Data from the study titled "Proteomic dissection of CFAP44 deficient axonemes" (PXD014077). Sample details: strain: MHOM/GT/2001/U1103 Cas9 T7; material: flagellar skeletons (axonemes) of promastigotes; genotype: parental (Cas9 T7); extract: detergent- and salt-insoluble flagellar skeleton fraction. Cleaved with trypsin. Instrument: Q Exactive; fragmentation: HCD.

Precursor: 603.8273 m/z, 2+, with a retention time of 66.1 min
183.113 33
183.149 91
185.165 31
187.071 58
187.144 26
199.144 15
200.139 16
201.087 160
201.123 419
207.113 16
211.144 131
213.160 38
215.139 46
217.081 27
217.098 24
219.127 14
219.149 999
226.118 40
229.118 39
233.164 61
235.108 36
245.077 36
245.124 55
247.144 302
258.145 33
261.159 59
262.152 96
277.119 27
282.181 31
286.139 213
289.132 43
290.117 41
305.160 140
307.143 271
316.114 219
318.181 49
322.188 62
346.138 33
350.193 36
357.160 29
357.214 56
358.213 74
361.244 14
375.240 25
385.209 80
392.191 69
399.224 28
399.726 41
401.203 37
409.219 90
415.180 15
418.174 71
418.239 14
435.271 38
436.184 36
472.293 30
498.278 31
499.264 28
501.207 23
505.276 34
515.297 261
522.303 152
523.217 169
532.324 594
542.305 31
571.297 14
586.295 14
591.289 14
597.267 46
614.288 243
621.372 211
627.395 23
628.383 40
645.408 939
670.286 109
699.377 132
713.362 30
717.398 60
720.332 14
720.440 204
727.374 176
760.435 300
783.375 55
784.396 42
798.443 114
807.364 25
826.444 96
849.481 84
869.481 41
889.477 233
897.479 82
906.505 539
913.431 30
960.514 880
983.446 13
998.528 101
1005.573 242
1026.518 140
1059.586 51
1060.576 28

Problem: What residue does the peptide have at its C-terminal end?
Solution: R = arginine.

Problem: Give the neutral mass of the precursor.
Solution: Computed: 1205.640 Da. Method: (m/z − 1.00728) × 2.

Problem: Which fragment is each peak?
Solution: 183.149 IP-CO internal | 201.087 AE internal | 201.123 DI-CO internal | 211.144 IP internal | 217.081 ED-CO internal | 219.149 a2 | 229.118 DI internal | 233.164 LF-CO internal | 245.077 ED internal | 247.144 b2 | 261.159 LF internal | 305.160 y2-NH3 | 316.114 AED internal | 318.181 b3 | 322.188 y2 | 358.213 PLF internal | 415.180 VAED internal | 435.271 y3 | 515.297 y4-NH3 | 532.324 y4 | 628.383 y5-NH3 | 645.408 y5 | 760.435 y6 | 889.477 y7 | 960.514 y8 | 1059.586 y9

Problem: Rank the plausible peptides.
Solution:
1. FVAEDIPLFR | almost certain, 99%
Probable co-eluting peptide: LNDRDLVAELFSEC[+57.0215]K (3+, m/z 603.63): 307.143 y2 | 436.184 y3 | 499.264 b4 | 523.217 y4 | 614.288 b5 | 670.286 y5 | 727.374 b6 | 783.375 y6 | 826.444 b7 | 897.479 b8 | 983.446 y8 | 1026.518 b9